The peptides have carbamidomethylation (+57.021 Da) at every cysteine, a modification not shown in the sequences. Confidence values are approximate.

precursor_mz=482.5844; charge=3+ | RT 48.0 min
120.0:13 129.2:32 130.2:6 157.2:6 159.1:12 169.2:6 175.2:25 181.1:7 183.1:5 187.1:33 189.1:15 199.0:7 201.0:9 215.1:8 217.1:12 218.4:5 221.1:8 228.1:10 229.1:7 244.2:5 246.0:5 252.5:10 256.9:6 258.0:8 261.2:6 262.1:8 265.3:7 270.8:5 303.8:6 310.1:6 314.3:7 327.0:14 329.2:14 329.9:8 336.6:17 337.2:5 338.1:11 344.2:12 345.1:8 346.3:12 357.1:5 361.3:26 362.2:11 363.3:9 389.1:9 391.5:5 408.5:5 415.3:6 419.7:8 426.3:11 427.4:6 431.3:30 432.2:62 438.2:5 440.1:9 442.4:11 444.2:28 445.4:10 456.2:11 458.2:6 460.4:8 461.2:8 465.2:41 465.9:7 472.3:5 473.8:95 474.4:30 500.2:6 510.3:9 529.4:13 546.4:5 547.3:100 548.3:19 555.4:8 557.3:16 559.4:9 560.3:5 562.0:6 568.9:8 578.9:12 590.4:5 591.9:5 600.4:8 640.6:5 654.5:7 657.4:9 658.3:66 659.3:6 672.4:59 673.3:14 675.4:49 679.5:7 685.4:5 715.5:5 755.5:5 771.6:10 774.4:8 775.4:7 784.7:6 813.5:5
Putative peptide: SEKVIDVQDAWR
Match probability: 99%
Next best: none found
Monoisotopic mass: 1444.7310 Da
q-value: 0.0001
Source protein: Acetyl-coenzyme A synthetase (acsA, A9W5V0)
Taxon: Methylorubrum extorquens
Residues the ladder does not order: S1-E2, K3-V4
Explained peaks:
mz,ion
159.1,imm. W
175.2,y1
189.1,a2
217.1,b2
344.2,y2-NH3
361.3,y2
432.2,y3
444.2,b4
547.3,y4
548.3,y4 M+1
557.3,b5
658.3,y5-NH3
659.3,y5-NH3 M+1
672.4,b6
673.3,b6 M+1
675.4,y5
771.6,b7
774.4,y6

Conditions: The origin of the sample is Methylorubrum extorquens PA1. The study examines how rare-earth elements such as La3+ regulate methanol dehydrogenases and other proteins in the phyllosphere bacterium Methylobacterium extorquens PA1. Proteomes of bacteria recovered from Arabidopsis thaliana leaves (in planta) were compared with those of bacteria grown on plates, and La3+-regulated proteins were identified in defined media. Sample conditions: strain: PA1; material: bacterial cells; setting: in planta (Arabidopsis thaliana phyllosphere). Proteolytic enzyme: trypsin. Data were collected with HCD fragmentation on Orbitrap Fusion. MS2 resolution: low (0.5 m/z tolerance).